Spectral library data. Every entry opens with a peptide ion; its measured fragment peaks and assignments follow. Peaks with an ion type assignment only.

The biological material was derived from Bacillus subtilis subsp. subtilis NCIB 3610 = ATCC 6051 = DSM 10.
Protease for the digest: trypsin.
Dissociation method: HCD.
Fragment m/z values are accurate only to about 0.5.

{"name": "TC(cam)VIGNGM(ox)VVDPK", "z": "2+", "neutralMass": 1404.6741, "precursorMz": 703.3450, "peak_list": [[226.11,11,"y2-H2O+"],[227.09,20,"y2-NH3+"],[234.10,16,"a2+"],[244.19,100,"y2+"],[262.04,97,"b2+"],[359.16,20,"y3+"],[361.07,55,"b3+"],[440.14,7,"y4-H2O+"],[446.16,10,"a4+"],[458.07,13,"y4+"],[503.20,19,"a5+"],[539.25,12,"y5-H2O+"],[557.20,23,"y5+"],[685.20,23,"b7-NH3+"],[761.19,8,"y7+"],[932.32,29,"y9+"],[933.27,8,"y9+ 13C"],[1045.36,17,"y10+"],[1046.42,9,"y10+ 13C"]]}
Reliability: secure

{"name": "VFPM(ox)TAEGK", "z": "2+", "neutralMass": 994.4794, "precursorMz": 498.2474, "peak_list": [[204.08,16,"y2+"],[219.17,64,"a2+"],[229.05,3,"b2-H2O+"],[247.11,14,"b2+"],[333.21,4,"y3+"],[375.35,100,"y7++"],[448.93,8,"y8++"],[505.11,15,"y5+"],[652.23,8,"y6+"],[749.32,59,"y7+"],[750.44,14,"y7+ 13C"],[896.31,3,"y8+"]]}
Reliability: secure